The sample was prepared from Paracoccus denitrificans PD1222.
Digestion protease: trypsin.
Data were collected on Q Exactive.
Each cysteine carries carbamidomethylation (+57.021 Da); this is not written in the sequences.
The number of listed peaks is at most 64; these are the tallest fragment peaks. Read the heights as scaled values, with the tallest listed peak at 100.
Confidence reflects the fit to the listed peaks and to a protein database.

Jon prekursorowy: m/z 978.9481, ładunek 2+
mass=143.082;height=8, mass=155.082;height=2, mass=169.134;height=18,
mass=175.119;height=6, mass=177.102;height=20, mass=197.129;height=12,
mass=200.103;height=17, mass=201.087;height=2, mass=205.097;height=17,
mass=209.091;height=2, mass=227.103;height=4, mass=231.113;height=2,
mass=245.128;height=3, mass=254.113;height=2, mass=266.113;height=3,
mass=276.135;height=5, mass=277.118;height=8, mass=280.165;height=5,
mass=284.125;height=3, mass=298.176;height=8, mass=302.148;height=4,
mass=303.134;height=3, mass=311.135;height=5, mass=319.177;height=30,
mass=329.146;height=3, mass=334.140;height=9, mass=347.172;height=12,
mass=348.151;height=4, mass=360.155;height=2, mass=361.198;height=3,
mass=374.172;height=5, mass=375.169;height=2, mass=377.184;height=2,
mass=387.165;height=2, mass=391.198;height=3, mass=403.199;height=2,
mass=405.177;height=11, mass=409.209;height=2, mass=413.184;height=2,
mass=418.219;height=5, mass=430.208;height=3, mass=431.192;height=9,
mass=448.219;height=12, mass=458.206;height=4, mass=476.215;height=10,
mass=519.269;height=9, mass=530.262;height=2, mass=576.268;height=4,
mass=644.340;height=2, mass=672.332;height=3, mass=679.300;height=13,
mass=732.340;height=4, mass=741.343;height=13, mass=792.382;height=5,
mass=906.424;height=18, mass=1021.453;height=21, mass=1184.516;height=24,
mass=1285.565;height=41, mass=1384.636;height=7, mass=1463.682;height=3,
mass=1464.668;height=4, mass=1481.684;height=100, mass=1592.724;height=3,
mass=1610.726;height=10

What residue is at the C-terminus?
Arginine [R].

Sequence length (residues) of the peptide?
17 residues in total.

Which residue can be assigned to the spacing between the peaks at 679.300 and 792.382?
That is a gap of 113.082, so it matches leucine or isoleucine (L/I) (residue mass 113.084).

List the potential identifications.
  AAGFEPVTYDNLCTGWR (firm, 99%)

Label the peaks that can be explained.
143.082	b2
169.134	int PV-CO
175.119	y1
177.102	int GF-CO
197.129	int PV
200.103	b3
205.097	int GF
209.091	int EP-H2O
227.103	int EP
276.135	int AGF
277.118	int FE
280.165	int PVT-H2O
298.176	int PVT
319.177	a4
334.140	int GFE
347.172	b4
361.198	y2
374.172	int FEP
375.169	int LCT
405.177	int AGFE
418.219	y3
431.192	int GFEP
448.219	a5
458.206	b5-H2O
476.215	b5
519.269	y4
576.268	int PVTYD
644.340	a7
672.332	b7
679.300	y5
732.340	y12-H2O++
741.343	y12++
792.382	y6
906.424	y7
1021.453	y8
1184.516	y9
1285.565	y10
1384.636	y11
1463.682	y12-H2O
1464.668	y12-NH3
1481.684	y12
1592.724	y13-H2O
1610.726	y13

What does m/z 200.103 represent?
Peak m/z 200.103 -> b3: the first 3 residues (AAG), charge 1+.

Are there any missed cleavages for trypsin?
There are none.